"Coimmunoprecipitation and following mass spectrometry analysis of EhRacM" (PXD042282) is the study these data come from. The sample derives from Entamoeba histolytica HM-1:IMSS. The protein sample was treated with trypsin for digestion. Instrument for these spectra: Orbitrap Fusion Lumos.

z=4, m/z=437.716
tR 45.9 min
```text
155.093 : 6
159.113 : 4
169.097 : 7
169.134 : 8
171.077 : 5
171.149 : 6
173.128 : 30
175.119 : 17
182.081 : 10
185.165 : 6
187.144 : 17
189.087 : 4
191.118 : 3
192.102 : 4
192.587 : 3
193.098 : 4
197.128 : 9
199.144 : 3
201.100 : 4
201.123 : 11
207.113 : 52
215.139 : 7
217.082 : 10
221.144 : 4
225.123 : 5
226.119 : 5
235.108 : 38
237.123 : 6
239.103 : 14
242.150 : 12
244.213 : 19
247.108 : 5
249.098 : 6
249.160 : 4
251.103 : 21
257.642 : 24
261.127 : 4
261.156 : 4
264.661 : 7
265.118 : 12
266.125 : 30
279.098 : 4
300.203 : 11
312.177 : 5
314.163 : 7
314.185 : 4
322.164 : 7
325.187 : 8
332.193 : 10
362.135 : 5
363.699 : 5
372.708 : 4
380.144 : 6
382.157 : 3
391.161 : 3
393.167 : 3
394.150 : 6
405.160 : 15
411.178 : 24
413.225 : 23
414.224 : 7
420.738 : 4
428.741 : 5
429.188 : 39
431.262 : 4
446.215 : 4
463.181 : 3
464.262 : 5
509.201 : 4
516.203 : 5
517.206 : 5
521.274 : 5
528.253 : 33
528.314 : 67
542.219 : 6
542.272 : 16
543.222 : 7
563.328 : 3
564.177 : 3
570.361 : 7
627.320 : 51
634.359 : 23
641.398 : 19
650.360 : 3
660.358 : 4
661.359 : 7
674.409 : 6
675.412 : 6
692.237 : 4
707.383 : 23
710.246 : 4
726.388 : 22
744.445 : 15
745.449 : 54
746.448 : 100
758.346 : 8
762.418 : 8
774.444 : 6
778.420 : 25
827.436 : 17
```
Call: HQYITDYTVVDTHR 99%
Elemental formula: C77H114N22O25
Explained intensity: 27%
Cleavages seen: 12 of 13
Source protein: 40S ribosomal protein S15a, putative (EHI_073600, C4LXM0)
Labelled peaks: 175.12 y1, 312.18 y2, 413.23 y3, 528.25 y4, 627.32 y5, 314.16 y5^2+, 726.39 y6, 363.70 y6^2+, 827.44 y7, 414.22 y7^2+, 266.13 b2, 429.19 b3, 542.27 b4, 322.16 b5^2+, 758.35 b6, 249.10 b2-NH3, 411.18 b3-H2O, 362.14 internal TDY-H2O, 380.14 internal TDY